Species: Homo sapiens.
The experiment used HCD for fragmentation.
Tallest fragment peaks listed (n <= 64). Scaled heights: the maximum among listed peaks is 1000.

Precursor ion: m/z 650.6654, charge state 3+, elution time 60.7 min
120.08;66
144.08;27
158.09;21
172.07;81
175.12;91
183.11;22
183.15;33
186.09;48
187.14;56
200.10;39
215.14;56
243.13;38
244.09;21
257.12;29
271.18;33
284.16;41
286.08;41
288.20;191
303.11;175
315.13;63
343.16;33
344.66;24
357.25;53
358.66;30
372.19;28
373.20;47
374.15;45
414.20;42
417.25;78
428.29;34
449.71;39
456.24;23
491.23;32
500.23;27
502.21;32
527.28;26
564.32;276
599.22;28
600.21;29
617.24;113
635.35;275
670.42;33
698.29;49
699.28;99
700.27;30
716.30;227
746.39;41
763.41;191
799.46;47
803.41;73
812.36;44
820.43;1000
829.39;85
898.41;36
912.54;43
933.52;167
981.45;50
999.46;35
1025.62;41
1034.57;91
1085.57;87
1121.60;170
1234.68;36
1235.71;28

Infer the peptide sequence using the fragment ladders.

The neutral mass is 1948.974 Da for the 3+ precursor at m/z 650.6654.

y ladder (C-terminus first), start = water + proton (19.018):
y1 175.12: +156.10 = R
y2 288.20: +113.08 = L/I
y3 417.25: +129.05 = E
y4 564.32: +147.07 = F
y5 635.35: +71.03 = A
y6 763.41: +128.06 = Q
y7 820.43: +57.02 = G
y8 933.52: +113.09 = L/I
y9 1034.57: +101.05 = T
y10 1121.60: +87.03 = S
y11 1234.68: +113.08 = L/I
The last y ion falls 715.30 short of MH+, which corresponds to an open gap

We read the b series from the N-terminus, starting from a proton (1.007):
b2 172.07: +171.06 = a gap consistent with G + N
b3 303.11: +131.04 = M
b4 374.15: +71.04 = A
b5 502.21: +128.06 = Q
b6 617.24: +115.03 = D
b7 716.30: +99.06 = V
b8 829.39: +113.09 = L/I

Sequence with mass gaps: [gap 171.06]MAQDVLSTLGQAFELR. L = Leu or Ile.

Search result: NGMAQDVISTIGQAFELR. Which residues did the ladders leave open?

171.06 Da is NG, whose residues add up to 171.064.
The peptide's calculated mass is 1948.968 Da.

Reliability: secure, 99%
Peak labels: 175.12 = y1; 288.20 = y2; 417.25 = y3; 564.32 = y4; 635.35 = y5; 763.41 = y6; 820.43 = y7; 933.52 = y8; 1034.57 = y9; 1121.60 = y10; 1234.68 = y11; 172.07 = b2; 303.11 = b3; 374.15 = b4; 502.21 = b5; 617.24 = b6; 716.30 = b7; 829.39 = b8; 158.09 = y1-NH3; 271.18 = y2-NH3; 746.39 = y6-NH3; 373.20 = y6-H2O^2+; 803.41 = y7-NH3; 286.08 = b3-NH3; 599.22 = b6-H2O; 600.21 = b6-NH3; 698.29 = b7-H2O; 699.28 = b7-NH3; 812.36 = b8-NH3; 898.41 = b9-H2O; 999.46 = b10-H2O; 144.08 = a2; 186.09 = int. GQ; 187.14 = int. TI-CO; 200.10 = int. AQ; 215.14 = int. TI; 243.13 = int. EL; 244.09 = int. QD; 257.12 = int. GQA; 315.13 = int. AQD; 343.16 = int. QDV; 414.20 = int. AQDV; 456.24 = int. QDVI; 120.08 = Imm-F